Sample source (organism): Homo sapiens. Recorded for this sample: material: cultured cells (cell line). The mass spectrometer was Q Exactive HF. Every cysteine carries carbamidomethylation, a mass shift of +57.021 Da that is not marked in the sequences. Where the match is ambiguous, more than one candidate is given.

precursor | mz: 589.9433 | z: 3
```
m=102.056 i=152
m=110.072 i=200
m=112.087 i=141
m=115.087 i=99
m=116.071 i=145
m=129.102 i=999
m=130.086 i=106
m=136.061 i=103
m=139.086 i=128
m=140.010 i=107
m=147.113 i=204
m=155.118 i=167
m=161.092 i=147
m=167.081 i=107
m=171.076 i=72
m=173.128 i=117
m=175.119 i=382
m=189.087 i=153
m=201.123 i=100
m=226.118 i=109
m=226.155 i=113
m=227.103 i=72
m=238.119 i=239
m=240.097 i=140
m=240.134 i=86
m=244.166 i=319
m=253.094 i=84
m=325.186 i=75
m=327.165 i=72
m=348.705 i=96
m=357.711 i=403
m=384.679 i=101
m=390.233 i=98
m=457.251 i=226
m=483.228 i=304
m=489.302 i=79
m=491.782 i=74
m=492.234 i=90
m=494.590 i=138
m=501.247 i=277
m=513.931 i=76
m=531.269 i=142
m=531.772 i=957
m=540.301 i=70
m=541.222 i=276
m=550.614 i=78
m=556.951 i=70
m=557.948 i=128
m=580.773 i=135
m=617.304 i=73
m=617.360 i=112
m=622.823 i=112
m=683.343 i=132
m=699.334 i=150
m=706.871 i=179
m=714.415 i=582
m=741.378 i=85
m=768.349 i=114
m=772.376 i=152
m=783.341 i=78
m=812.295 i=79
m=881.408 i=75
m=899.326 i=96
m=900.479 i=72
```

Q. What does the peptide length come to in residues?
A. The peptide has 17 residues.

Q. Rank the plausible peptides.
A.
1) STS(ph)PASEKADPGAVKDK, probable

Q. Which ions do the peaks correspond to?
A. 102.056 imm(E), 129.102 y(1)-H2O, 130.086 y(1)-NH3, 147.113 y(1), 161.092 a(2), 171.076 b(2)-H2O, 189.087 b(2), 226.118 int(PGA), 325.186 int(PGAV), 348.705 y(7)-H2O²⁺, 357.711 y(7)²⁺, 390.233 y(3), 489.302 y(4), 617.360 y(6), 622.823 y(12)²⁺, 706.871 y(14)²⁺, 714.415 y(7), 741.378 y(15)-H3PO4²⁺, 900.479 y(9)

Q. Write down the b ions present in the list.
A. b2.

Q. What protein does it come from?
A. MYND-type zinc finger-containing chromatin reader ZMYND8 (ZMYND8, Q9ULU4), residues 650 to 666.

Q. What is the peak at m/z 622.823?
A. The ion y(12)²⁺ accounts for m/z 622.823: the last 12 residues (SEKADPGAVKDK), charge 2+.

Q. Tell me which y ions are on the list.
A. y1, y3, y4, y6, y7, y9, y12 and y14.